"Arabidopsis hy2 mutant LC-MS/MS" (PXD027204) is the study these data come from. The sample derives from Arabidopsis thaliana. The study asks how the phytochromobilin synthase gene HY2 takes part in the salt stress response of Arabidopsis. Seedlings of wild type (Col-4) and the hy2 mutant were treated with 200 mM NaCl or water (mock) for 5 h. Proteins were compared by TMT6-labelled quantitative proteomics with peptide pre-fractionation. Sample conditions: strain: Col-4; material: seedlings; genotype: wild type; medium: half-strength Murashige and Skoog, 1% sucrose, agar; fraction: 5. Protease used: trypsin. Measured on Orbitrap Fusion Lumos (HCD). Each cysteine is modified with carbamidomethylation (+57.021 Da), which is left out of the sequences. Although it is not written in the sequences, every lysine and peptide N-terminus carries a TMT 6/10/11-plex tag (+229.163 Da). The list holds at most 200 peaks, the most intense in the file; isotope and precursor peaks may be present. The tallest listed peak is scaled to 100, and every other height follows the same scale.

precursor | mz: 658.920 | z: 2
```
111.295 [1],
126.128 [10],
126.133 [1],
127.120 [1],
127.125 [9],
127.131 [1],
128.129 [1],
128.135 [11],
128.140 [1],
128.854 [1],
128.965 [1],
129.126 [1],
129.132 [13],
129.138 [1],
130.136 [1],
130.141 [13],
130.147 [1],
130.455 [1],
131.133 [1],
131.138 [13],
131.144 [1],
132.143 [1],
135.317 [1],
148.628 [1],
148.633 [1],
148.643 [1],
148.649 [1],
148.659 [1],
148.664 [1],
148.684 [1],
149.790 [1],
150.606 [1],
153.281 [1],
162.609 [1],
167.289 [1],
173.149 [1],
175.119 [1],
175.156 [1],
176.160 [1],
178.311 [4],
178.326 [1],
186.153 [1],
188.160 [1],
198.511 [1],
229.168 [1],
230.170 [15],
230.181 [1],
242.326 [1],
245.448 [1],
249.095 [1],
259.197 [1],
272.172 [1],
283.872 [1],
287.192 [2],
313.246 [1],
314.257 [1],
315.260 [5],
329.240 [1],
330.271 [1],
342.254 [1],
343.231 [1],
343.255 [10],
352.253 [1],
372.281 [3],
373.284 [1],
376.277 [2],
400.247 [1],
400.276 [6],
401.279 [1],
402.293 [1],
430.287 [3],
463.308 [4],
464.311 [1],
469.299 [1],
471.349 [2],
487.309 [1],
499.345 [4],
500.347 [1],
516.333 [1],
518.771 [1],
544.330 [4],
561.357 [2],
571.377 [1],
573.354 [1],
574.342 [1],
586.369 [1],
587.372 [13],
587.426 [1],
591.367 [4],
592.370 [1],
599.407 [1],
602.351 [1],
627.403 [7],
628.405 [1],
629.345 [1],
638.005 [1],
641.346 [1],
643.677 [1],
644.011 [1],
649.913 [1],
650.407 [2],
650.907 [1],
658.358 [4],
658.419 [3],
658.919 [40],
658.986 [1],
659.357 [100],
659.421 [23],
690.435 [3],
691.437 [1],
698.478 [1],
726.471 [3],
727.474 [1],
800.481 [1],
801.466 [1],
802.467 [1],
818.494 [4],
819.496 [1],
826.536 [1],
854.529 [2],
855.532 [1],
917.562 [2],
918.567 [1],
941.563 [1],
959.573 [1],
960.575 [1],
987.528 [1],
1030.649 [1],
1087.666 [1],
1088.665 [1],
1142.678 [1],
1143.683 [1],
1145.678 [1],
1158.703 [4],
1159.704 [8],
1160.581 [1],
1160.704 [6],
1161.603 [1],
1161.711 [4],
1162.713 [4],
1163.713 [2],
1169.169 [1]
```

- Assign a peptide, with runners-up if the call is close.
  {"GLVQVQSK": 0.99}

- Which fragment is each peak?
  126.128 [reporter ion], 126.133 [reporter ion], 127.120 [reporter ion], 127.125 [reporter ion], 127.131 [reporter ion], 128.129 [reporter ion], 128.135 [reporter ion], 128.140 [reporter ion], 129.126 [reporter ion], 129.132 [reporter ion], 129.138 [reporter ion], 130.136 [reporter ion], 130.141 [reporter ion], 130.147 [reporter ion], 131.133 [reporter ion], 131.138 [reporter ion], 131.144 [reporter ion], 132.143 [reporter ion M+1], 230.170 [tag ion], 259.197 [a1], 287.192 [b1], 372.281 [a2], 373.284 [a2 M+1], 376.277 [y1], 400.276 [b2], 401.279 [b2 M+1], 463.308 [y2], 464.311 [y2 M+1], 471.349 [a3], 499.345 [b3], 500.347 [b3 M+1], 573.354 [y3-H2O], 574.342 [y3-NH3], 591.367 [y3], 592.370 [y3 M+1], 599.407 [a4], 627.403 [b4], 628.405 [b4 M+1], 649.913 [p-H2O++], 650.407 [p-NH3++], 650.907 [p-NH3++ M+1], 658.919 [p++], 659.421 [p++ M+1], 690.435 [y4], 691.437 [y4 M+1], 698.478 [a5], 726.471 [b5], 727.474 [b5 M+1], 800.481 [y5-H2O], 801.466 [y5-NH3], 802.467 [y5-NH3 M+1], 818.494 [y5], 819.496 [y5 M+1], 826.536 [a6], 854.529 [b6], 855.532 [b6 M+1], 917.562 [y6], 918.567 [y6 M+1], 941.563 [b7], 1030.649 [y7]

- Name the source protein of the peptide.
  Iron-sulfur cluster assembly SufBD family protein ABCI8, chloroplastic (ABCI8, Q9ZS97), residues 450 to 457; the same sequence is also encoded elsewhere (other genes: 2).

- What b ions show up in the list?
  b1, b2, b3, b4, b5, b6 and b7.